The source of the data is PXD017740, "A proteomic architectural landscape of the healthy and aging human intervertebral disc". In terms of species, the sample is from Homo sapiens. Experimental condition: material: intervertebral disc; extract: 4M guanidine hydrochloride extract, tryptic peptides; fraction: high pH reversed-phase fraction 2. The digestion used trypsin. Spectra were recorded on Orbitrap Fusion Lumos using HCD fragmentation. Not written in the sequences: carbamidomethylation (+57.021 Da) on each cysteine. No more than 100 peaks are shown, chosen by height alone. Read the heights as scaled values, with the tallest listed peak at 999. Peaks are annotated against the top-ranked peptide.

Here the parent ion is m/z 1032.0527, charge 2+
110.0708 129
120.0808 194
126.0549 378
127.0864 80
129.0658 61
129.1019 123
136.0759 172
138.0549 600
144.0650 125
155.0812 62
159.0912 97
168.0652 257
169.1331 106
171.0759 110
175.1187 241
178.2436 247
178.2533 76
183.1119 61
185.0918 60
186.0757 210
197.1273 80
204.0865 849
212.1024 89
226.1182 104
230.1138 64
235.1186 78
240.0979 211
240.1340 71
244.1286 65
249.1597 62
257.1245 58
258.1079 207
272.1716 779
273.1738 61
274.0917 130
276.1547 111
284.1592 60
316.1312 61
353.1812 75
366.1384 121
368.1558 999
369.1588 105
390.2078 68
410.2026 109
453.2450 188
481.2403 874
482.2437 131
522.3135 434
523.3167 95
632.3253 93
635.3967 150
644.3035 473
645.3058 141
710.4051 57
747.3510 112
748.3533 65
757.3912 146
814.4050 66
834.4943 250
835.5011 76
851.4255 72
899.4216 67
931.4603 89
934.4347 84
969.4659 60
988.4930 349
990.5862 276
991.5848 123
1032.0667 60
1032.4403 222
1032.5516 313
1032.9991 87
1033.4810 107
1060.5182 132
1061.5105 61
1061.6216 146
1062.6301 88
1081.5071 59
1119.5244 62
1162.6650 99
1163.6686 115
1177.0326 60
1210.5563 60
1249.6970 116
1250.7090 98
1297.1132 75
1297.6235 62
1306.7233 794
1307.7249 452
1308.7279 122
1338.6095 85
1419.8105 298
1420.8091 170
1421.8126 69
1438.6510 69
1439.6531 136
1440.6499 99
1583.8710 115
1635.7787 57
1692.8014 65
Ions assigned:
* 175.1187 = y1+
* 522.3135 = y4+
* 635.3967 = y5+
* 834.4943 = y7+
* 990.5862 = y9+
* 1061.6216 = y10+
* 1162.6650 = y11+
* 1249.6970 = y12+
* 1306.7233 = y13+
* 1419.8105 = y14+
* 710.4051 = y14++
* 240.0979 = b2+
* 368.1558 = b3+
* 481.2403 = b4+
* 644.3035 = b5+
* 757.3912 = b6+
* 814.4050 = b7+
* 212.1024 = a2+
* 453.2450 = a4+
* 230.1138 = internal-TAG
* 110.0708 = immonium H
* 136.0759 = immonium Y
* 369.1588 = b3+ iso1
* 482.2437 = b4+ iso1
* 523.3167 = y4+ iso1
* 645.3058 = b5+ iso1
* 835.5011 = y7+ iso1
* 991.5848 = y9+ iso1
* 1062.6301 = y10+ iso1
* 1163.6686 = y11+ iso1
* 1250.7090 = y12+ iso1
* 1307.7249 = y13+ iso1
* 1308.7279 = y13+ iso2
* 1420.8091 = y14+ iso1
* 1421.8126 = y14+ iso2
Interpretation: (pyro)-QQQLYIGSTAGVAQLPLHR
Conf.: very high, 99%
Not ruled out: none found
Chemical formula: C92H147N27O27 | Cleavages seen: 13 of 18 | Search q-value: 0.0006 | Protein's organism: Homo sapiens | Observed mass: 2062.091 Da